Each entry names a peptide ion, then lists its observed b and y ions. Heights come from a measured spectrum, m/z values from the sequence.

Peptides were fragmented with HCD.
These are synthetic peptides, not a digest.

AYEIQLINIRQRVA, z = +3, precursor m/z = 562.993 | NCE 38
189.123 <6%> = y2
235.108 <35%> = b2
315.196 <2%> = y5^2
345.224 <7%> = y3
364.150 <10%> = b3
371.738 <7%> = y6^2
428.759 <11%> = y7^2
473.283 <20%> = y4
485.301 <23%> = y8^2
541.843 <33%> = y9^2
605.873 <71%> = y10^2
629.384 <4%> = y5
662.415 <76%> = y11^2
726.936 <100%> = y12^2
742.468 <2%> = y6
808.468 <8%> = y13^2
856.511 <6%> = y7
1082.679 <2%> = y9

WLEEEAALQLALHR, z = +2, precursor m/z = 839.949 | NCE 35
175.119 <55%> = y1
300.171 <49%> = b2
312.178 <23%> = y2
425.262 <31%> = y3
429.213 <19%> = b3
496.299 <35%> = y4
558.256 <9%> = b4
609.383 <40%> = y5
687.298 <4%> = b5
690.367 <9%> = y12^2
737.442 <66%> = y6
746.910 <3%> = y13^2
850.526 <70%> = y7
921.563 <83%> = y8
992.600 <94%> = y9
1121.643 <65%> = y10
1250.685 <68%> = y11
1379.728 <100%> = y12
1492.812 <16%> = y13

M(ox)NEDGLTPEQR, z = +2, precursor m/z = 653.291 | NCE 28
175.119 <5%> = y1
262.086 <30%> = b2
303.178 <13%> = y2
391.128 <21%> = b3
432.220 <2%> = y3
506.155 <11%> = b4
529.273 <100%> = y4
563.177 <5%> = b5
630.321 <52%> = y5
676.261 <6%> = b6
743.405 <7%> = y6
777.308 <8%> = b7
800.426 <26%> = y7
915.453 <31%> = y8
1044.496 <15%> = y9
1158.539 <4%> = y10

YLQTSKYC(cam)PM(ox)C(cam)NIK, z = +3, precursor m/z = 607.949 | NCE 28
147.113 <7%> = y1
260.197 <2%> = y2
277.155 <35%> = b2
389.683 <9%> = y6^2
405.213 <7%> = b3
469.698 <1%> = y7^2
534.270 <4%> = y4
615.277 <9%> = y9^2
658.793 <19%> = y10^2
681.306 <1%> = y5
709.317 <64%> = y11^2
721.388 <1%> = b6
773.347 <100%> = y12^2
778.359 <27%> = y6
829.889 <24%> = y13^2
938.389 <9%> = y7
1101.453 <9%> = y8

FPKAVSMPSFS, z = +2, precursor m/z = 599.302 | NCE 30
106.050 <6%> = y1
245.128 <7%> = b2
253.118 <58%> = y2
340.150 <5%> = y3
373.223 <5%> = b3
381.204 <2%> = b7^2
429.731 <4%> = b8^2
437.203 <62%> = y4
444.261 <5%> = b4
473.247 <9%> = b9^2
525.768 <3%> = y10^2
543.329 <13%> = b5
568.244 <4%> = y5
630.361 <12%> = b6
761.401 <100%> = b7
858.454 <2%> = b8
945.486 <43%> = b9
953.476 <3%> = y9
1050.529 <2%> = y10

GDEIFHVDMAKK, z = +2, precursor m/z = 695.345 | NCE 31
147.113 <78%> = y1
173.056 <30%> = b2
275.208 <43%> = y2
302.098 <100%> = b3
346.245 <17%> = y3
414.723 <26%> = y7^2
477.285 <30%> = y4
488.258 <30%> = y8^2
544.800 <35%> = y9^2
592.312 <30%> = y5
609.321 <35%> = y10^2
691.381 <35%> = y6
699.310 <30%> = b6
798.378 <30%> = b7
828.440 <83%> = y7
913.405 <26%> = b8
975.508 <100%> = y8
1044.446 <39%> = b9
1115.483 <39%> = b10
1243.578 <22%> = b11

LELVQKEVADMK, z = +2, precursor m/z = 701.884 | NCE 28
147.113 <30%> = y1
243.134 <72%> = b2
278.153 <100%> = y2
356.218 <55%> = b3
393.180 <12%> = y3
455.286 <14%> = b4
464.217 <15%> = y4
474.745 <6%> = y8^2
524.279 <16%> = y9^2
563.286 <16%> = y5
580.821 <77%> = y10^2
583.345 <9%> = b5
645.342 <22%> = y11^2
692.328 <29%> = y6
711.440 <4%> = b6
820.423 <38%> = y7
840.483 <12%> = b7
939.551 <12%> = b8
948.482 <50%> = y8
1010.588 <6%> = b9
1047.550 <33%> = y9
1125.615 <49%> = b10
1160.634 <22%> = y10
1256.656 <10%> = b11
1289.677 <1%> = y11